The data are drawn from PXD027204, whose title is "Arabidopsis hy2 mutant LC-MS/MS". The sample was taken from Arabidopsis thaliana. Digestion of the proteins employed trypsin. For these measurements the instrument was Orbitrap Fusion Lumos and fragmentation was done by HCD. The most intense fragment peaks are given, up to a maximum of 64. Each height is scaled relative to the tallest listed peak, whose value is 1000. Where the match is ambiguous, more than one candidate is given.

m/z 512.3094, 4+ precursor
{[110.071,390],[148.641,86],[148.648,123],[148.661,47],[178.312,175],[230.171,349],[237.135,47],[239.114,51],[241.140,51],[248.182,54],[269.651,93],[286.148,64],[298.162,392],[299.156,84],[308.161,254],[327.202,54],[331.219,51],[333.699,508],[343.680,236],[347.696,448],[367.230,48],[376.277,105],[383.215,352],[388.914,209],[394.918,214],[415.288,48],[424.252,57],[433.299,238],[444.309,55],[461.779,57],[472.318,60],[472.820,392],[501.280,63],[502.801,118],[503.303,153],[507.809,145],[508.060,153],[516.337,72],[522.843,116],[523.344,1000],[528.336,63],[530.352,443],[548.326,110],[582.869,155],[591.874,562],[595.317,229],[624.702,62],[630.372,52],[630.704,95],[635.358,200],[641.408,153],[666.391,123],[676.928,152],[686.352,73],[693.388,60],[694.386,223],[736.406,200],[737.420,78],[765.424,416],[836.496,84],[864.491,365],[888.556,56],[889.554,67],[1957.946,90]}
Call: [+229.1629]-GHGGGVAVHTGK[+229.1629]PGK[+229.1629] 99%
Molecular formula: C82[13C]12H155N24[15N]3O23
Precursor error: -0.9 ppm
Matched intensity: 68%
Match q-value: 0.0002
Neutral mass: 2045.208 Da
Stretches of unproven order: G1-H2
Assigned peaks: [(110.071, "imm. H"), (230.171, "tag ion"), (237.135, "internal VH"), (239.114, "internal HT"), (241.140, "b3^2"), (269.651, "b4^2"), (298.162, "b5^2"), (327.202, "internal GVAV"), (347.696, "b6^2"), (376.277, "y1"), (383.215, "b7^2"), (394.918, "y7^3"), (415.288, "y2-18"), (424.252, "b2"), (433.299, "y2"), (444.309, "y4^2"), (472.820, "y5^2"), (501.280, "b9^2"), (507.809, "precursor-18^4"), (508.060, "precursor-17^4"), (516.337, "internal TGK[+229.1629]"), (523.344, "y6^2"), (530.352, "y3"), (582.869, "y7-18^2"), (591.874, "y7^2"), (595.317, "b5"), (641.408, "y8^2"), (666.391, "a6"), (676.928, "y9^2"), (694.386, "b6"), (765.424, "b7"), (836.496, "a8"), (864.491, "b8")]
Further peaks fit a co-eluting peptide: [+229.1629]-HTM[+15.9949]ALTSDGK[+229.1629], 3+, precursor 512.28. Ions: y3 548.326, y4 635.358, b4 686.352, y5 736.406